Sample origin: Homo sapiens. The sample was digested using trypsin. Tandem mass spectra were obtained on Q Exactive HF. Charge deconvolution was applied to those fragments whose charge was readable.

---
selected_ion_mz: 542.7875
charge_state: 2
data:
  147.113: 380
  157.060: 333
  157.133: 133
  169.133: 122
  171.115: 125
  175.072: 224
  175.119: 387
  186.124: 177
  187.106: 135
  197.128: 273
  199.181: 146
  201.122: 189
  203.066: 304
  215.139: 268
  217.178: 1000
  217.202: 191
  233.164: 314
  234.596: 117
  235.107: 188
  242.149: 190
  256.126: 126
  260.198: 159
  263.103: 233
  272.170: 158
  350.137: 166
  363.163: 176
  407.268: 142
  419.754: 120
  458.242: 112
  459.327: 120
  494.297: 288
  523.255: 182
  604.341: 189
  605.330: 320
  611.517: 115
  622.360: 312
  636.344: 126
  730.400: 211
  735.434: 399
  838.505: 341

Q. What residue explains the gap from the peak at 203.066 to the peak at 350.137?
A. Gap 147.071: phenylalanine (F), residue mass 147.068.

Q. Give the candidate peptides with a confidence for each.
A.
* SDFLQSFLK (confident, 99%)

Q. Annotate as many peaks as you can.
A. 147.113 (y1 +K), 260.198 (y2 +L), 407.268 (y3 +F), 494.297 (y4 +S), 622.360 (y5 +Q), 735.434 (y6 +L), 203.066 (b2 +SD), 350.137 (b3 +F), 604.341 (y5-18), 605.330 (y5-17), 175.072 (a2)